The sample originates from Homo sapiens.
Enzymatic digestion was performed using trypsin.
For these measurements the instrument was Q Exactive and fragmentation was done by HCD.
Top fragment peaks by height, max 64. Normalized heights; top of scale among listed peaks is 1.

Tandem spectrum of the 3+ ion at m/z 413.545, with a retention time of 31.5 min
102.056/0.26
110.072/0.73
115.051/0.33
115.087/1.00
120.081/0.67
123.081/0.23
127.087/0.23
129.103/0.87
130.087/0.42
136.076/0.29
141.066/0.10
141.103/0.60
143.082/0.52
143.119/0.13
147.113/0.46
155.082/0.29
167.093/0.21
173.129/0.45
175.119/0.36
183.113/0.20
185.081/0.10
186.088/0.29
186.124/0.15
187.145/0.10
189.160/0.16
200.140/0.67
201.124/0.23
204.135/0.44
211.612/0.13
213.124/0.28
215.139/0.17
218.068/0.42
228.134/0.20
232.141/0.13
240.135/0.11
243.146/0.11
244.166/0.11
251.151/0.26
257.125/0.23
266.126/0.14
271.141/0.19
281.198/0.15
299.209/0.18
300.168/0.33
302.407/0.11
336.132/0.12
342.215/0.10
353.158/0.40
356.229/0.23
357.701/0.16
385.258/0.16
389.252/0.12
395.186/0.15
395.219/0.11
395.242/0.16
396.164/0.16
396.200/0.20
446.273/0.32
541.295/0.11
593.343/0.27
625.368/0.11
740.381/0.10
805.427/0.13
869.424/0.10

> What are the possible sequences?
AANLEM[+15.9949]FK[+114.0429]GK
Estimated probability: 99%

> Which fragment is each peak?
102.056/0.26 Imm-E
110.072/0.73 n/a
115.051/0.33 n/a
115.087/1.00 a2
120.081/0.67 Imm-F
123.081/0.23 n/a
127.087/0.23 n/a
129.103/0.87 y1-H2O
130.087/0.42 y1-NH3
136.076/0.29 n/a
141.066/0.10 n/a
141.103/0.60 n/a
143.082/0.52 b2
143.119/0.13 n/a
147.113/0.46 y1
155.082/0.29 n/a
167.093/0.21 n/a
173.129/0.45 n/a
175.119/0.36 n/a
183.113/0.20 n/a
185.081/0.10 n/a
186.088/0.29 n/a
186.124/0.15 y2-H2O
187.145/0.10 n/a
189.160/0.16 n/a
200.140/0.67 n/a
201.124/0.23 n/a
204.135/0.44 y2
211.612/0.13 n/a
213.124/0.28 n/a
215.139/0.17 n/a
218.068/0.42 n/a
228.134/0.20 n/a
232.141/0.13 n/a
240.135/0.11 n/a
243.146/0.11 n/a
244.166/0.11 n/a
251.151/0.26 n/a
257.125/0.23 b3
266.126/0.14 n/a
271.141/0.19 n/a
281.198/0.15 n/a
299.209/0.18 n/a
300.168/0.33 n/a
302.407/0.11 n/a
336.132/0.12 n/a
342.215/0.10 n/a
353.158/0.40 n/a
356.229/0.23 n/a
357.701/0.16 n/a
385.258/0.16 n/a
389.252/0.12 n/a
395.186/0.15 n/a
395.219/0.11 n/a
395.242/0.16 n/a
396.164/0.16 n/a
396.200/0.20 n/a
446.273/0.32 y3
541.295/0.11 n/a
593.343/0.27 y4
625.368/0.11 n/a
740.381/0.10 y5
805.427/0.13 y6-CH4SO
869.424/0.10 y6

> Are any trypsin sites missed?
None were missed.